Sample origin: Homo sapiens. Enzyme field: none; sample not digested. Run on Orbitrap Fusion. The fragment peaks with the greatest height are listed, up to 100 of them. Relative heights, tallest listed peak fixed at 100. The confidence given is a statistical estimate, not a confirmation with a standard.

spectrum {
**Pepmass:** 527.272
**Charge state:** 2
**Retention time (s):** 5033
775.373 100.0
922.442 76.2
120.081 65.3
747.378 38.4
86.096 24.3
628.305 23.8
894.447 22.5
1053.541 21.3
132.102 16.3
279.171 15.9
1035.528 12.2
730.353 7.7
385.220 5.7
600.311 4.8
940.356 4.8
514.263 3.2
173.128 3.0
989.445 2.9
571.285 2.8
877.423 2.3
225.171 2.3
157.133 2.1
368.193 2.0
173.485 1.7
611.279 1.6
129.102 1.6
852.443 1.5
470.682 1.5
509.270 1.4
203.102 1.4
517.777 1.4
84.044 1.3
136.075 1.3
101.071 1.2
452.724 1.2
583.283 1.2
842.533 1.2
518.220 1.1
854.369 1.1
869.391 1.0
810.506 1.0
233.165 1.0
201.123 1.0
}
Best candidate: RLDEGGFFL [0.99]
Mods: none
Chemical formula: C49H72N12O14
Matched intensity: 88%
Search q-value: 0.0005
Source protein: Tyrosine-protein kinase FRK (FRK, P42685)
Observed mass: 1052.529 Da
Order taken from the database: R1-D3
Identified fragments:
132.102	y1
279.171	y2
385.220	b3
514.263	b4
571.285	b5
628.305	b6
775.373	b7
922.442	b8
368.193	b3-NH3
611.279	b6-NH3
452.724	b8-H2O++
600.311	a6
747.378	a7
894.447	a8
1053.541	p
84.044	imm. E-H2O
86.096	imm. L/I
120.081	imm. F